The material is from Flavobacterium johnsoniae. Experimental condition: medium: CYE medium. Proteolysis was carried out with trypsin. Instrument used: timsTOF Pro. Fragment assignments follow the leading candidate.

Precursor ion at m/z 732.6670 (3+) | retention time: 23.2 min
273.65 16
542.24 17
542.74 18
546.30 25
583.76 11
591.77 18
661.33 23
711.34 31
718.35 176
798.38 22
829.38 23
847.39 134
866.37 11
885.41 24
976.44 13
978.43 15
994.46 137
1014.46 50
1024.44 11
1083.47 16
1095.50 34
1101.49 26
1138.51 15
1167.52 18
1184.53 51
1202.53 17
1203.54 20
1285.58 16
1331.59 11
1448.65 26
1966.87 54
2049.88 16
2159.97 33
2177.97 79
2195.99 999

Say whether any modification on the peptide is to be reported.
Negative.

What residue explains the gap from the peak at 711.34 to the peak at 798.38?
The gap is 87.04, which matches serine (S), residue mass 87.03.

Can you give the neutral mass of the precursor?
2194.979 Da, from (m/z − 1.00728) × 3.

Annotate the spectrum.
  273.65 y(4)^2
  542.24 b(9)-18^2
  542.74 b(9)-18^2 isotope
  546.30 y(4)
  591.77 y(10)^2
  661.33 y(5)
  711.34 b(5)
  718.35 y(6)
  798.38 b(6)
  829.38 y(7)-18
  847.39 y(7)
  885.41 b(7)
  976.44 y(8)-18
  994.46 y(8)
  1014.46 b(8)
  1083.47 b(9)-18
  1095.50 y(9)
  1101.49 b(9)
  1184.53 b(10)-18
  1202.53 b(10)
  1203.54 b(10) isotope
  1331.59 b(11)-18
  2049.88 b(17)
  2195.99 p

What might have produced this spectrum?
IDRYYSSESTFEGDNERK
Estimated probability: 99%

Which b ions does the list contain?
b5, b6, b7, b8, b9, b10 and b17.